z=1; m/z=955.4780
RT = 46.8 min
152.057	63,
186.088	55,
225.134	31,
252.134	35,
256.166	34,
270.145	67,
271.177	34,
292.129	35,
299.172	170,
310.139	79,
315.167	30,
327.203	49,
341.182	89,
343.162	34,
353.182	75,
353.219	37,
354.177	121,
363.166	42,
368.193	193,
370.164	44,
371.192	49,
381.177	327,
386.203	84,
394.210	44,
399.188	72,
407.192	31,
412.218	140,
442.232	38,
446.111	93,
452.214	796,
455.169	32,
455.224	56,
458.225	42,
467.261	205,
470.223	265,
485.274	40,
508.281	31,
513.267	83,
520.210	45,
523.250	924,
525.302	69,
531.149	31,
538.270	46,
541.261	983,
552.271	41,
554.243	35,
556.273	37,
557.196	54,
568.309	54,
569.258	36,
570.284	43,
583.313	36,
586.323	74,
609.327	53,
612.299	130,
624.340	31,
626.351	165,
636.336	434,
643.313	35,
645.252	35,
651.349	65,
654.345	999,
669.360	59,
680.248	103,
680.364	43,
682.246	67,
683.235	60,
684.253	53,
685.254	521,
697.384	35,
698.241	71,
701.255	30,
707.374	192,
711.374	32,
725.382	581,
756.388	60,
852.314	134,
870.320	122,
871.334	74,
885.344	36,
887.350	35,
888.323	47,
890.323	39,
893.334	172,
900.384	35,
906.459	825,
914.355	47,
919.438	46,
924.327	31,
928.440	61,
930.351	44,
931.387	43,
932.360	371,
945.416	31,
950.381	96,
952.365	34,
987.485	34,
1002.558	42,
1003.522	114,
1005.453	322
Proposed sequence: NAISVTTSY
Reliability: 0.90
Chemical formula: C41H66N10O16
Calculated monoisotopic mass: 954.4658 Da
Error: +5.1 ppm
Matched intensity: 9%
Bonds covered: 5 of 8
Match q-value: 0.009
Protein: RNA polymerase-associated protein CTR9 homolog (CTR9, Q6PD62)
Residues: 493-501
Organism: Homo sapiens
Precursor neutral mass: 954.471 Da
Annotated peaks:
m/z 186.088: b2
m/z 271.177: a3
m/z 299.172: b3
m/z 368.193: b4-H2O
m/z 370.164: y3
m/z 386.203: b4
m/z 467.261: b5-H2O
m/z 485.274: b5
m/z 552.271: y5-H2O
m/z 568.309: b6-H2O
m/z 570.284: y5
m/z 586.323: b6
m/z 669.360: b7-H2O
m/z 756.388: b8-H2O

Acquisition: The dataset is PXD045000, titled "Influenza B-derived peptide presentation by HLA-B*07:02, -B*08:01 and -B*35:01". Sampled organism(s): Homo sapiens. The spectra come from peptides that were not subjected to protease digestion. The instrument in this experiment was Q Exactive.